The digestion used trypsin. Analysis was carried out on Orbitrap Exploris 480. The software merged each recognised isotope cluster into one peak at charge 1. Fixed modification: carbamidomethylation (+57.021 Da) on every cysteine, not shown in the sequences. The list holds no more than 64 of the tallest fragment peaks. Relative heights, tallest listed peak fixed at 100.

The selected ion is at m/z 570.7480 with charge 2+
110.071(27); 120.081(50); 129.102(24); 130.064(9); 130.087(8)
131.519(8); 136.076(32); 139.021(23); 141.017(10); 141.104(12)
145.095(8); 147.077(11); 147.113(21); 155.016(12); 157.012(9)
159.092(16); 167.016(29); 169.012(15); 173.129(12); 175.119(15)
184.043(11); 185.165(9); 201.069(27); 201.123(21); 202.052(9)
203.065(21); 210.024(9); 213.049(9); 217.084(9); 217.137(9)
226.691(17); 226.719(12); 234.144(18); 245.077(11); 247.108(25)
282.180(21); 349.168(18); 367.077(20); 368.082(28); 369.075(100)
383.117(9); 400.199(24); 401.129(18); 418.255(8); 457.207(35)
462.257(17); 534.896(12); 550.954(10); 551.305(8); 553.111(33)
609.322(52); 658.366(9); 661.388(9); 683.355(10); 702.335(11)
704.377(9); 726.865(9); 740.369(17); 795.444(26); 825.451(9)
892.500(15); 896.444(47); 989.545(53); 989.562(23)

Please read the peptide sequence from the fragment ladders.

For the precursor at m/z 570.7480 in charge state 2+, the neutral mass is 1139.481 Da.

y-ion ladder, read starting at the C-terminus, from H2O plus a proton (19.018):
y1 147.113: +128.095 = K
y2 234.144: +87.031 = S
y3 349.168: +115.024 = D
y4 462.257: +113.089 = L/I
y5 609.322: +147.065 = F
y6 740.369: +131.047 = M
Taking the last y ion from MH+ leaves 400.12 = a stretch of undetermined residues

These steps get as far as (400.12 Da)MFLDSK, leaving the gaps open. Mass does not tell L from I, so L stands for either.

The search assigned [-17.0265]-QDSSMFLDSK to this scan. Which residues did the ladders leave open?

Gap 400.12 -> [-17.0265]-QDSS (400.123)
Peptide mass: 1139.480 Da (calculated).

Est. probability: 99%
Assigned peaks: imm(F) 120.08 | y1-18 129.10 | y1-17 130.09 | y1 147.11 | y2 234.14 | y3 349.17 | b4-18 383.12 | b4 401.13 | y4 462.26 | y5 609.32 | y6 740.37